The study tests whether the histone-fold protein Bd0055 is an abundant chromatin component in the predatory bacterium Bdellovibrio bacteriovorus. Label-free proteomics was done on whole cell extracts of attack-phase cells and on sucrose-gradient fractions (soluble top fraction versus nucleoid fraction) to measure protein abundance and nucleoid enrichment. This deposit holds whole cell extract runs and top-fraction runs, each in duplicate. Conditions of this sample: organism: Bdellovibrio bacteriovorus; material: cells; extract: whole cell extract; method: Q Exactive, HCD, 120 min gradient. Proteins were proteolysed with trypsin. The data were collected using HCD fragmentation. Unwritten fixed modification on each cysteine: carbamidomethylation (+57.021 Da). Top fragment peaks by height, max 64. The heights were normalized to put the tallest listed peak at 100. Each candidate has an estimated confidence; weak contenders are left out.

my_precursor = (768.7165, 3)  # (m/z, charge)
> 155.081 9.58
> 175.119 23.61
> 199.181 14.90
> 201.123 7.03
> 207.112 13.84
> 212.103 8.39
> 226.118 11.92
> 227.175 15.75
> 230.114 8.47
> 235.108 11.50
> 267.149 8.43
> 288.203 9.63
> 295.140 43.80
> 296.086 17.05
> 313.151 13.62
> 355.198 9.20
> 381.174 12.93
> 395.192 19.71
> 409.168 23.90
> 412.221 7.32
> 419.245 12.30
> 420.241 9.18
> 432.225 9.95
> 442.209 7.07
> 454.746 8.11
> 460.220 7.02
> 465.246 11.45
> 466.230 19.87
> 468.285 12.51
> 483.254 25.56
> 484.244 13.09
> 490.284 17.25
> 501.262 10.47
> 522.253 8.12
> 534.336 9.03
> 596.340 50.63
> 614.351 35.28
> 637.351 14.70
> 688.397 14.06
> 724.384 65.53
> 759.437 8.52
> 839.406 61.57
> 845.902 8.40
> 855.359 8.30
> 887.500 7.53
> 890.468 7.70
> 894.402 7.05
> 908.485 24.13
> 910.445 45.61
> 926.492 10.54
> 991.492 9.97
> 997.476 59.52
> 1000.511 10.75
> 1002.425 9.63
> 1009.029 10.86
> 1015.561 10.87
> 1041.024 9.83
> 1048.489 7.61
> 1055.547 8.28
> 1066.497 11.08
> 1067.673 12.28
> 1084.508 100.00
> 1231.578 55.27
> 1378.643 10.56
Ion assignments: 175.119 y1, 288.203 y2, 419.245 y3, 490.284 y4, 637.351 y5, 724.384 y6, 839.406 y7, 910.445 y8, 997.476 y9, 1084.508 y10, 1231.578 y11, 1378.643 y12, 845.902 y16(2+), 230.114 b2, 501.262 b5, 614.351 b6, 926.492 b10, 1066.497 y10-18, 212.103 b2-18, 412.221 b4-18, 483.254 b5-18, 484.244 b5-17, 596.340 b6-18, 908.485 b10-18, 1055.547 b11-18, 155.081 internal-PG, 201.123 internal-TV, 207.112 internal-SF-28, 226.118 internal-PGA, 235.108 internal-SF, 313.151 internal-PGAS, 460.220 internal-PGASF
Proposed peptides: {"QTVTALPGASFFSSADSFAMIR": "99%"}
PTMs: none; Molecular formula: C103H158N26O32S; Precursor mass error: +0.9 ppm; Share of listed intensity explained: 66%; Cleavages seen: 15 of 21; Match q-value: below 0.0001